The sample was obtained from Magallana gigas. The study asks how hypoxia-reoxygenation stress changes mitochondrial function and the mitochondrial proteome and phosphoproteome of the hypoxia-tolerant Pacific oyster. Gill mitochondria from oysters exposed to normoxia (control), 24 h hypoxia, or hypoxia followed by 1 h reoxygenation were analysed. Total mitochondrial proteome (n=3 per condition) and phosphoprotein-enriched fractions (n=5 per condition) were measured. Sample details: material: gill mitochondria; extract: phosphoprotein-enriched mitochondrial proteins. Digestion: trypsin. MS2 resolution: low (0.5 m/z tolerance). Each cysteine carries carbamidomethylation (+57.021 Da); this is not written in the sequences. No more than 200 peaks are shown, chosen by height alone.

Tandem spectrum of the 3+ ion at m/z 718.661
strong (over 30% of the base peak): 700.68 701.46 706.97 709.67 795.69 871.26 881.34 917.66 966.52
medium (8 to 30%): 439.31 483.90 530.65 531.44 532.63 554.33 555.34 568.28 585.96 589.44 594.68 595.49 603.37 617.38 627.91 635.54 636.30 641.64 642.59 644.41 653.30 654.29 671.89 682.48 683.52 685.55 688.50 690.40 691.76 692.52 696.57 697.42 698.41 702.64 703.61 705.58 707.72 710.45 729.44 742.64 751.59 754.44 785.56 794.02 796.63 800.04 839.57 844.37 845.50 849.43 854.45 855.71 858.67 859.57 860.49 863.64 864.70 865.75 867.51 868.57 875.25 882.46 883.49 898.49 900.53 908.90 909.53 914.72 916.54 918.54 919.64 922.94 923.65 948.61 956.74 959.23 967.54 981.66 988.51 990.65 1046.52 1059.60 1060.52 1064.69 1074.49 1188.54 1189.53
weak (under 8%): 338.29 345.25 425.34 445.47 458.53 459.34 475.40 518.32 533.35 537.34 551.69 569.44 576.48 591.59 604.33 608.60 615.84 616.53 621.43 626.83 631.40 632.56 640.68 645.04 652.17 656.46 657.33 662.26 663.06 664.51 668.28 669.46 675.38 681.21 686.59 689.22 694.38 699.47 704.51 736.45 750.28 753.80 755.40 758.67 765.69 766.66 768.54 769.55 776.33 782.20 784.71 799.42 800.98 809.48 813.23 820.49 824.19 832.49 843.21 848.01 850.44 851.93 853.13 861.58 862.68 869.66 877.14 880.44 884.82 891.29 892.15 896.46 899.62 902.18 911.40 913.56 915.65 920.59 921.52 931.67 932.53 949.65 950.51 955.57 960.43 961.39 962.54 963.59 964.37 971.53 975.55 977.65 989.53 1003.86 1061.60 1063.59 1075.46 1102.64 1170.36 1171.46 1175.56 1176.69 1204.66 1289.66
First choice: QYFDVTLVNDDFEETYR - high, 99%
Molecular formula: C97H136N22O34; Monoisotopic mass: 2152.9589 Da; Explained intensity: 22%; Bond coverage: 12 of 16; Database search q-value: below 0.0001; Protein's organism: Magallana gigas; Observed mass: 2152.961 Da; Order not fixed by the main ion series: Q1-D4
Peak assignments:
700.68: y11^2
966.52: b8
697.42: y5
867.51: b7
1188.54: y9
751.59: y12^2
594.68: y9^2
844.37: y6
568.28: y4
483.90: b8^2
794.02: b13^2
908.90: b15^2
967.54: b8 iso1
653.30: b5
868.57: b7 iso1
858.67: y14^2 or b14^2
698.41: y5 iso1
439.31: y3
554.33: b4
1189.53: y9 iso1
990.65: b16^2
729.44: b12^2
644.41: y10^2
845.50: y6 iso1
754.44: b6
1074.49: y8
1075.46: y8 iso1
338.29: y2
569.44: y4 iso1
755.40: b6 iso1